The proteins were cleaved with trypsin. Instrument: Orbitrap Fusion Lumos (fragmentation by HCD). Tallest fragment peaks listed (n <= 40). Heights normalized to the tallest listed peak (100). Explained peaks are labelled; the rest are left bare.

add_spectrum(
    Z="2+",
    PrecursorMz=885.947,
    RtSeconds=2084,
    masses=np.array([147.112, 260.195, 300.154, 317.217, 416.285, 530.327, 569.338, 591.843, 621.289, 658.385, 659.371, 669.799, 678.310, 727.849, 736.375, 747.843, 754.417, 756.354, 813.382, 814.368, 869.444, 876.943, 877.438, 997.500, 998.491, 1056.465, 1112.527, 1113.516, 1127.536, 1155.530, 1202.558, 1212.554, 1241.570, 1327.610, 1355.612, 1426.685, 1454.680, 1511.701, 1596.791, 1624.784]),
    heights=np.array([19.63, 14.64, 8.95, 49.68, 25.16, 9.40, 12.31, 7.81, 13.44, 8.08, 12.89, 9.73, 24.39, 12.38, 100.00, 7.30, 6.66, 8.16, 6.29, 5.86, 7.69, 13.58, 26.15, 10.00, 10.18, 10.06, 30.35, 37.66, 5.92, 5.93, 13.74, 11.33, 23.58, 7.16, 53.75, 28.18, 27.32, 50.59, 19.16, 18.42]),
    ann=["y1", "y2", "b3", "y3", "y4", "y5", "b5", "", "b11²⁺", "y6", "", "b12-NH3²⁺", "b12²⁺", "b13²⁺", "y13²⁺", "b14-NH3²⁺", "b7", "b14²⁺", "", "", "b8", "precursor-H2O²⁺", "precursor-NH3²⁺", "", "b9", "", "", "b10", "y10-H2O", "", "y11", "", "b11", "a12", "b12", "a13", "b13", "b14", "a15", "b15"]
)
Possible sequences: {"LADLRGQN(+0.98)EDQNVGIK": "80%", "LADLRGQNEDQ(+0.98)NVGIK": "15%"}
The site of the modification is ambiguous.
Measured neutral mass: 1769.879 Da